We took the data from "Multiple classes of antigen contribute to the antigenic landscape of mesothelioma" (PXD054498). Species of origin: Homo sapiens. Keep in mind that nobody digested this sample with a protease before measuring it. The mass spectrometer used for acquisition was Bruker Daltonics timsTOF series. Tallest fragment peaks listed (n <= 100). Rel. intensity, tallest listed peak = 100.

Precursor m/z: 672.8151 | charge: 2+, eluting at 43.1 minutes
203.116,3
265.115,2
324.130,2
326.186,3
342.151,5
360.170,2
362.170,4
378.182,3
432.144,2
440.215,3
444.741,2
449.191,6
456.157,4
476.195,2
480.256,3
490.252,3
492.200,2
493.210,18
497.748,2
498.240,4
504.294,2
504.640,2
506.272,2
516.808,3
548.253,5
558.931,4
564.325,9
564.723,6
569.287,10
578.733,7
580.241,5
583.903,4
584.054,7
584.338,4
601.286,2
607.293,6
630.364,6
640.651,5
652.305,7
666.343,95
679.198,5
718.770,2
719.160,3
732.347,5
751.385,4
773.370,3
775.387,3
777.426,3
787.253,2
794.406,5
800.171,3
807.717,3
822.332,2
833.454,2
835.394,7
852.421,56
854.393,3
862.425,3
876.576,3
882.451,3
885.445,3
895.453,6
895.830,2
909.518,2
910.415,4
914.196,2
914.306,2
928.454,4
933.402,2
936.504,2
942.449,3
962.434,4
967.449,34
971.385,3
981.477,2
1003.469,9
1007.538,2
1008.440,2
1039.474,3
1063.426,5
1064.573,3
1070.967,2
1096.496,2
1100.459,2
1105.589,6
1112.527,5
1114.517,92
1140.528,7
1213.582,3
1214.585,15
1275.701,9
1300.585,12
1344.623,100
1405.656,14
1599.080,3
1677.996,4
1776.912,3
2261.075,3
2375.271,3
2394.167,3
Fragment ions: y2 at 342.151 | y4 at 569.287 | y5 at 666.343 | y6 at 852.421 | y7 at 967.449 | y8 at 1114.517 | y9 at 1213.582 | y9^2 at 607.293 | b3 at 378.182 | b4 at 493.210 | b8 at 1003.469 | b9 at 1140.528 | y6-NH3 at 835.394 | y8-H2O at 1096.496 | b3-H2O at 360.170 | a2 at 203.116 | a9 at 1112.527 | prec at 1344.623 | internal VFD at 362.170 | internal VFDW at 548.253
Matches:
- MVFDWPARHW: very high
Mass error: -5.7 ppm | Bonds covered: 8 of 9 | Protein match: HSPB1-associated protein 1 (HSPBAP1, Q96EW2) | Residues: 49-58 | Organism: Homo sapiens | Neutral mass: 1343.616 Da | Order taken from the database: A7-R8